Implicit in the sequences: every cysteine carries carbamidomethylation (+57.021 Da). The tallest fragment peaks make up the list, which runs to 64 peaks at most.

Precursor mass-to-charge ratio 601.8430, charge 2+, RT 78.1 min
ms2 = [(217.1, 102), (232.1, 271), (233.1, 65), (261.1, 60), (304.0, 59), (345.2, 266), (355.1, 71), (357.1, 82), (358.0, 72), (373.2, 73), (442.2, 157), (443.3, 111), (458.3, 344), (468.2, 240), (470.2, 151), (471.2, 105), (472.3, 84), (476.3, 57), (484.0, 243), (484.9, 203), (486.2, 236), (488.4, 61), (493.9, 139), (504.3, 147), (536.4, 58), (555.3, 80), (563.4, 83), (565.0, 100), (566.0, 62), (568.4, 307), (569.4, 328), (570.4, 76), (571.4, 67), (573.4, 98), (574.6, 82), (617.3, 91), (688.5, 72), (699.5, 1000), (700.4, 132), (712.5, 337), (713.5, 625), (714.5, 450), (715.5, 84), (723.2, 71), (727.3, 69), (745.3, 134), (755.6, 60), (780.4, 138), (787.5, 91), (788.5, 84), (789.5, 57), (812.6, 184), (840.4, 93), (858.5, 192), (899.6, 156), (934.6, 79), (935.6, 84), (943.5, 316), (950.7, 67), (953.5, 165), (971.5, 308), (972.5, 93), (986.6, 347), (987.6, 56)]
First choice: SESSLIQIIGR (confidence 99%)
Modifications: none; Formula: C51H91N15O18; Cleavages seen: 8 of 10; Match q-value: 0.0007; Protein match: UvrABC system protein B (uvrB, Q5ZZN8); Species: Mesomycoplasma hyopneumoniae
Peak assignments:
217.1  b2
232.1  y2
304.0  b3
345.2  y3
373.2  b4-H2O
458.3  y4
476.3  a5
486.2  b5-H2O
493.9  y9++
504.3  b5
569.4  y5-NH3
570.4  y5-NH3 13C
617.3  b6
699.5  y6
700.4  y6 13C
727.3  b7-H2O
745.3  b7
812.6  y7
840.4  b8-H2O
858.5  b8
899.6  y8
953.5  b9-H2O
971.5  b9
972.5  b9 13C
986.6  y9
987.6  y9 13C

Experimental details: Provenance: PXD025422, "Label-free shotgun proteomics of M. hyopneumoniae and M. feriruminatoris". Species in the dataset: Mesomycoplasma hyopneumoniae 232 and Mycoplasma feriruminatoris. The sample: strain: 232; material: cells; medium: Hayflick medium without glucose with 0.5% sodium pyruvate; time: 48 h growth. Digested with trypsin. Instrument: LTQ Orbitrap Velos; fragmentation: CID. Fragments were measured at unit resolution, so match them within 0.5 m/z.